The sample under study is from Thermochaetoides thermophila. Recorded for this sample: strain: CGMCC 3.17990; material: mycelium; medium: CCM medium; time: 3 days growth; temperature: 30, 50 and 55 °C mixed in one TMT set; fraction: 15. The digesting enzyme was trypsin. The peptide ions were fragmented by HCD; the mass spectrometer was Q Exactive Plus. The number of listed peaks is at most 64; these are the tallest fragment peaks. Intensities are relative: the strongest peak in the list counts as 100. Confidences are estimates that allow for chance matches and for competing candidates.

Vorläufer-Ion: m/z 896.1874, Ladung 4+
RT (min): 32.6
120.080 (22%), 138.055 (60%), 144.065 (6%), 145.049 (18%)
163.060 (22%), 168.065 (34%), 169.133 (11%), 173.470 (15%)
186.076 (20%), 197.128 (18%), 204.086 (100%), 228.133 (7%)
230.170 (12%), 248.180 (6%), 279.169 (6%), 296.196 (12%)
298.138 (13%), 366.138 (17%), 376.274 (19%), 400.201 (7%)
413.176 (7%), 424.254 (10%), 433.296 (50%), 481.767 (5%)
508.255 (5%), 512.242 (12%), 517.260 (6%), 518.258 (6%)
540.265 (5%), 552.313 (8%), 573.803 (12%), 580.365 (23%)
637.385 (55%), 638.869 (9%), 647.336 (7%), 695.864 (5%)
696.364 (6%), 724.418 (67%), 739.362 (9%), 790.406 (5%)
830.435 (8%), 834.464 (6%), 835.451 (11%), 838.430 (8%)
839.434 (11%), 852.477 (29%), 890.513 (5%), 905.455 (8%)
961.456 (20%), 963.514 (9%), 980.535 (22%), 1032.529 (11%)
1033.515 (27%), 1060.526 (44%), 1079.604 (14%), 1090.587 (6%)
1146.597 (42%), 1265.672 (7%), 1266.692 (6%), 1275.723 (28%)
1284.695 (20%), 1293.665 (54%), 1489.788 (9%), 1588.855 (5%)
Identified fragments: 376.27 = y1 +K[+229.1629] | 433.30 = y2 +G | 580.37 = y3 +F | 637.39 = y4 +G | 724.42 = y5 +S | 852.48 = y6 +Q | 980.54 = y7 +Q | 1079.60 = y8 +V | 1275.72 = y10 +PV | 830.44 = b5 | 1090.59 = b7 +LF | 834.46 = y6-H2O | 835.45 = y6-NH3 | 963.51 = y7-NH3 | 481.77 = y7-H2O++ | 138.06 = oxonium HexNAc fragment | 144.07 = oxonium HexNAc fragment | 168.07 = oxonium HexNAc-2H2O | 186.08 = oxonium HexNAc-H2O | 204.09 = oxonium HexNAc | 366.14 = oxonium HexHexNAc | 1032.53 = Y4+++ | 1284.70 = Y1++ | 169.13 = int PV-CO | 197.13 = int PV | 228.13 = int VQ | 296.20 = int PVV | 424.25 = int PVVQ | 552.31 = int PVVQQ | 120.08 = immonium F | 230.17 = cleaved tag
Interpretation: [+229.1629]-AN[+1216.4229]WTQLFPVVQQSGFGK[+229.1629]
Reliability: very likely
Mods: a TMT 6/10/11-plex tag on the N-terminus, an N-glycan of composition HexNAc2Hex5 on N2 and a TMT 6/10/11-plex tag on K17 | Theoretical neutral mass: 3580.7225 Da | Intensity explained: 63% | Cleavages seen: 10 of 16 | Organism: Chaetomium thermophilum